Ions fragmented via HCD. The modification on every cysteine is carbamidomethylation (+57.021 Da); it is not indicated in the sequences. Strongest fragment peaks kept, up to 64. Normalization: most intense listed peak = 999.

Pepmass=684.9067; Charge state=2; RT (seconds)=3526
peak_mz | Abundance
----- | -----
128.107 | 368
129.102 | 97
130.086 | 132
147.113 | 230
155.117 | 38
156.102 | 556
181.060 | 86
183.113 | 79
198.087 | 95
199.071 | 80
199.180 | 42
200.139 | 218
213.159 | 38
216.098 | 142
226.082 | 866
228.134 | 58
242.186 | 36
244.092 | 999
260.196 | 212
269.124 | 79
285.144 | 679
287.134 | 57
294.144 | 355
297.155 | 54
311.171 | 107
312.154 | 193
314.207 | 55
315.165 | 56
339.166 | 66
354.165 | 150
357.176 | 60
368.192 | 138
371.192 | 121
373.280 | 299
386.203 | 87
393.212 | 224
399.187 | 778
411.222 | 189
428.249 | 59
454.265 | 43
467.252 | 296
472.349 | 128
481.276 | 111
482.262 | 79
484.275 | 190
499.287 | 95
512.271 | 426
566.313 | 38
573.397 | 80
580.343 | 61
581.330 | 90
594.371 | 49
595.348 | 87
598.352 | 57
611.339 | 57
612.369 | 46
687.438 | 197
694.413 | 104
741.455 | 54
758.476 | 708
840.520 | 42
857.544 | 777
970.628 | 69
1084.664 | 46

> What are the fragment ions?
244.092	internal-EN
226.082	internal-EN-H2O
399.187	b3
857.544	y8
758.476	y7
285.144	b2
156.102	b1
512.271	b4
128.107	a1
373.280	y3
147.113	y1
200.139	internal-NI-CO
260.196	y2
687.438	y6
484.275	a4
216.098	internal-NT
130.086	y1-NH3
472.349	y4
371.192	a3
129.102	y1-H2O
198.087	internal-NT-H2O
386.203	internal-VANT
573.397	y5
269.124	internal-ANT-H2O
970.628	y9
339.166	internal-ENI-H2O
357.176	internal-ENI
428.249	internal-NTVL
228.134	internal-NI
287.134	internal-ANT
598.352	y11-H2O++
611.339	b5
315.165	internal-NTV
314.207	internal-TVL
741.455	y7-NH3
297.155	internal-NTV-H2O
1084.664	y10
840.520	y8-NH3
213.159	internal-IV
242.186	y2-H2O

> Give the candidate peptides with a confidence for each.
1. (+42.01)-LENIVANTVLLK (firm)

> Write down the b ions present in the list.
b1, b2, b3, b4 and b5.